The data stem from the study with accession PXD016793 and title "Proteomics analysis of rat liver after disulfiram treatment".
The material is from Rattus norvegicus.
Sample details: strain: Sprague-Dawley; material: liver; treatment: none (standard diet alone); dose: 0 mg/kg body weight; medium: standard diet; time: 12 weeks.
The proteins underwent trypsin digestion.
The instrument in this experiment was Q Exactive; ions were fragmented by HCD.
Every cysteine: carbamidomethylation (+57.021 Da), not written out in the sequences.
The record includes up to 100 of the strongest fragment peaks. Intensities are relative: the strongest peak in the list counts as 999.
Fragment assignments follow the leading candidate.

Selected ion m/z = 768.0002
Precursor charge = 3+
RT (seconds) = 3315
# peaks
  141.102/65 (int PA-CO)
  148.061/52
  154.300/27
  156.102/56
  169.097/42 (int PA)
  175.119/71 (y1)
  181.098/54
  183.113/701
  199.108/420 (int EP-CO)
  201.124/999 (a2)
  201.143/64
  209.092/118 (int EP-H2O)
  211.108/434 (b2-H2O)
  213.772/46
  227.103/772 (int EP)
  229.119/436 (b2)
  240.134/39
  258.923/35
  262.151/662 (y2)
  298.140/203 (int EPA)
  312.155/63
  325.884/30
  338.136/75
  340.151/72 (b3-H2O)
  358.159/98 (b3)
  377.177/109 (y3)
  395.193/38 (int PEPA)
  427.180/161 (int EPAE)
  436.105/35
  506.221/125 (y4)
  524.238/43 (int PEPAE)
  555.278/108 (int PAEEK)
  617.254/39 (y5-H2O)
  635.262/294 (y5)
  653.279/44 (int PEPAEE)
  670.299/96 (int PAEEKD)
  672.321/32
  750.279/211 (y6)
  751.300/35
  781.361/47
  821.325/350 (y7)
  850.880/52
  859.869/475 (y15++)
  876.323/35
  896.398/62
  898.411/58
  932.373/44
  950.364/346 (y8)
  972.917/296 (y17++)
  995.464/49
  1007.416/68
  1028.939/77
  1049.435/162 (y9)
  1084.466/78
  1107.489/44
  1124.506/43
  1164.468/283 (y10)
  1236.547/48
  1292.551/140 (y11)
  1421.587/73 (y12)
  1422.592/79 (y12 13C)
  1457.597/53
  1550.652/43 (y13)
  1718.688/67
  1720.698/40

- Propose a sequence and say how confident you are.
  EVEPEPAEEKDVEADEEDSR, almost certain, 99%

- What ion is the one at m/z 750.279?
  m/z 750.279 is y6: the last 6 residues (DEEDSR), charge 1+.

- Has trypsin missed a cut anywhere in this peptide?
  The number of missed sites is 1: after K10.